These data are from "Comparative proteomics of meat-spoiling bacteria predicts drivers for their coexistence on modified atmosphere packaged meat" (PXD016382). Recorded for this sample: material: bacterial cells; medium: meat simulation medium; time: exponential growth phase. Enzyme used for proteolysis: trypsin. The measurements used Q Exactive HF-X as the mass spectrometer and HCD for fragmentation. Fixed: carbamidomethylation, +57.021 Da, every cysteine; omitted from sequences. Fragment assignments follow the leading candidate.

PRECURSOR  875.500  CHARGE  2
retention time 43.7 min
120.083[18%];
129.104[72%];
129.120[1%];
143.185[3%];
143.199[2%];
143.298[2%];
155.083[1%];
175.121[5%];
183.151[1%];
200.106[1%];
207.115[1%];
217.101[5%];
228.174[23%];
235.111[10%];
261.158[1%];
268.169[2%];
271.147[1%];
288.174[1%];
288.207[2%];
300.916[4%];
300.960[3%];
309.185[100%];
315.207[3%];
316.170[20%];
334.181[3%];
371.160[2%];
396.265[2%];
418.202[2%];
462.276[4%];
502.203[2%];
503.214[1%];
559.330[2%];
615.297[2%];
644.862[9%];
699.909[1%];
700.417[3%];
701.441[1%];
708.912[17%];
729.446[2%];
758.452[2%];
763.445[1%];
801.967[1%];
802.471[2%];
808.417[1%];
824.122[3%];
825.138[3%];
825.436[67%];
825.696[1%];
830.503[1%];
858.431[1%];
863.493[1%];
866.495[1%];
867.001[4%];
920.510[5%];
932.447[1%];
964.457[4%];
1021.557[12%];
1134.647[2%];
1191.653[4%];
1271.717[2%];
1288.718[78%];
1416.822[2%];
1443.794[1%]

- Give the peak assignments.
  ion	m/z
y1+ +R	175.121
y2+ +L	288.207
y6+	700.417
y7+ +Y	863.493
y8+ +G	920.510
y9+ +T	1021.557
y10+ +I	1134.647
y11+ +G	1191.653
y12+ +P	1288.718
y12++	644.862
y13+ +K	1416.822
y13++	708.912
y14++ +V	758.452
y15++ +S	801.967
b2+ +FS	235.111
b3+ +V	334.181
b4+ +K	462.276
b5+ +P	559.330
b7+ +GI	729.446
y13-H2O++	699.909
b2-H2O+	217.101
b3-H2O+	316.170
a2+	207.115
a7+	701.441
precursor-H2O++	866.495
int. PGI	268.169
int. SVK	315.207
int. KPGI	396.265
F immonium	120.083
y15++ M+1	802.471

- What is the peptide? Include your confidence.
  FSVKPGITGYNQAVLR (0.99)

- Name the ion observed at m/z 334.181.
  m/z 334.181 = b3+; the first 3 residues (FSV), charge 1+.

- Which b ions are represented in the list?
  b2, b3, b4, b5 and b7.

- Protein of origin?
  UDP-phosphate galactose phosphotransferase (CKN69_01950, A0A2R7ZZK1, Carnobacterium divergens), residues 136 to 151.